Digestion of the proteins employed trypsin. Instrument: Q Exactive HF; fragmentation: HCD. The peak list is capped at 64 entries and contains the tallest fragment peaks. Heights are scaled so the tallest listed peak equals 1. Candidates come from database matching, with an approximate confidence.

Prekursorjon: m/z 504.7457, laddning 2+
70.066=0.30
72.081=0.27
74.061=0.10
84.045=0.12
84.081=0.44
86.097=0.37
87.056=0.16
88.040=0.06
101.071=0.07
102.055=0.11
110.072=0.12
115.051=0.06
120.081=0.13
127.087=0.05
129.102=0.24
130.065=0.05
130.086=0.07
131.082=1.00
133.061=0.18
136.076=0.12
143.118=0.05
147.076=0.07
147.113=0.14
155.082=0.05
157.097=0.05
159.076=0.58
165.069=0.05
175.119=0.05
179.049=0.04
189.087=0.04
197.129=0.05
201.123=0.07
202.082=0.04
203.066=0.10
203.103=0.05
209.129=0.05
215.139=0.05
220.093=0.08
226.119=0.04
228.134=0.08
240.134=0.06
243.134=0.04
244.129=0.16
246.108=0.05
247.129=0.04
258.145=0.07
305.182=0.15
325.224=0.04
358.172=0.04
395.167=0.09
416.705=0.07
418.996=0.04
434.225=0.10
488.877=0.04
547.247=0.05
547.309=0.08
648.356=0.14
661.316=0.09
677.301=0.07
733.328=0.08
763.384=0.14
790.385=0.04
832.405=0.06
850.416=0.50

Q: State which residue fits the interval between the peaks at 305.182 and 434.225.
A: Measured gap 129.043 versus residue mass 129.043: a match to glutamate (E).

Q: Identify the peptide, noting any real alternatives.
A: SASDTLESAK
Certainty: very high, 99%

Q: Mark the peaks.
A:
147.11	y1 +K
305.18	y3 +SA
434.23	y4 +E
547.31	y5 +L
648.36	y6 +T
763.38	y7 +D
850.42	y8 +S
159.08	b2 +SA
246.11	b3 +S
129.10	y1-H2O
130.09	y1-NH3
201.12	y2-NH3
832.41	y8-H2O
416.71	y8-H2O++
131.08	a2
197.13	int. TL-H2O
203.07	int. SD
215.14	int. TL
243.13	int. LE
74.06	immonium T
84.05	immonium E-H2O
84.08	immonium K-NH3
86.10	immonium L/I
88.04	immonium D
102.06	immonium E

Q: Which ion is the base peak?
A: The peak at m/z 131.082 is assigned to a2, which represents the first 2 residues (SA), charge 1+, minus CO.